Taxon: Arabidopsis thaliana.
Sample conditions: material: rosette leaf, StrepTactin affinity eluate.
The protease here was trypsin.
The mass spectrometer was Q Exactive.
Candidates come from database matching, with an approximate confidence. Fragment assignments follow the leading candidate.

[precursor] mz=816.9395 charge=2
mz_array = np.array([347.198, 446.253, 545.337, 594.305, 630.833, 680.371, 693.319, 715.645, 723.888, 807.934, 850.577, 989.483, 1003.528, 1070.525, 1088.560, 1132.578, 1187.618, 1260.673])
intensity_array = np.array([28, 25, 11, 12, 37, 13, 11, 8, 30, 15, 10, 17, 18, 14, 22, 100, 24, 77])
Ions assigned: 347.20 -> y3, 446.25 -> y4, 545.34 -> y5, 594.31 -> b11++, 630.83 -> y11++, 680.37 -> y12++, 723.89 -> y13++, 807.93 -> prec-H2O++, 989.48 -> b9, 1003.53 -> y9, 1070.53 -> b10-H2O, 1088.56 -> b10, 1132.58 -> y10, 1187.62 -> b11, 1260.67 -> y11
ID: SVSVKEEETVVVAEK
Chance of being right: 0.99
Formula: C70H121N17O27; Cleavages seen: 9 of 14; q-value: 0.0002; Residues the ladder does not order: S1-V2, E7-T9, A13-K15